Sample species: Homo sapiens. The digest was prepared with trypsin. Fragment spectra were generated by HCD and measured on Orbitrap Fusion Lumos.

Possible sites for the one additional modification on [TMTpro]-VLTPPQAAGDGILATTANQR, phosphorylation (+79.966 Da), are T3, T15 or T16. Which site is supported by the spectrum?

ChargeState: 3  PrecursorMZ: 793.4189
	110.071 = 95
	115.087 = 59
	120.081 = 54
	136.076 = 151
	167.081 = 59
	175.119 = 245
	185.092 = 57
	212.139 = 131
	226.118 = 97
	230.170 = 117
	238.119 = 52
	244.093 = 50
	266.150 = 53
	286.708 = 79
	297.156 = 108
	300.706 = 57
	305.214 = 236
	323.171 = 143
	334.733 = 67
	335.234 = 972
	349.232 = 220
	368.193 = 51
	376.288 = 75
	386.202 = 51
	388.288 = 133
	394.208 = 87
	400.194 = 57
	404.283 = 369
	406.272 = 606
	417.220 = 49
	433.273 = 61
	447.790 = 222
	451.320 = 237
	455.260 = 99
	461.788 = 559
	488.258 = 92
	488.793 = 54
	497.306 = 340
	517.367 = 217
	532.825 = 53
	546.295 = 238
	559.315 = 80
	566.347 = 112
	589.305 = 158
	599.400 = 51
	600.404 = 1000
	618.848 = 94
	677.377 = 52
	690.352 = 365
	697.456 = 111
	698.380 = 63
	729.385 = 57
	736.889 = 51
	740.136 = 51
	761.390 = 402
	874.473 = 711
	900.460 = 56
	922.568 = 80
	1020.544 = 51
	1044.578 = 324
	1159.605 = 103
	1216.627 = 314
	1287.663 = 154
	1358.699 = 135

ion(s): y6 at 690.352, y7 at 761.390 and y8 at 874.473 | fits: T3 | does not fit: T15. T3 accounts for y6 at 690.352, y7 at 761.390 and y8 at 874.473, which T16 cannot do. Site assignment: T3 ([TMTpro]-VLT[Phospho]PPQAAGDGILATTANQR).

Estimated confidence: almost certain, 99%
Identified fragments:
175.119 → y1
226.118 → int PQ
244.093 → int AGD
297.156 → int PQA
305.214 → intact tag
323.171 → int PPQ
368.193 → int PQAA
376.288 → a1
394.208 → int PPQA
400.194 → y3-17
404.283 → b1
417.220 → y3
488.258 → y4
517.367 → b2
589.305 → y5
600.404 → b3-98
690.352 → y6
697.456 → b4-98
698.380 → b3
761.390 → y7
874.473 → y8
922.568 → b6-98
1020.544 → b6
1044.578 → y10
1159.605 → y11
1216.627 → y12
1287.663 → y13
1358.699 → y14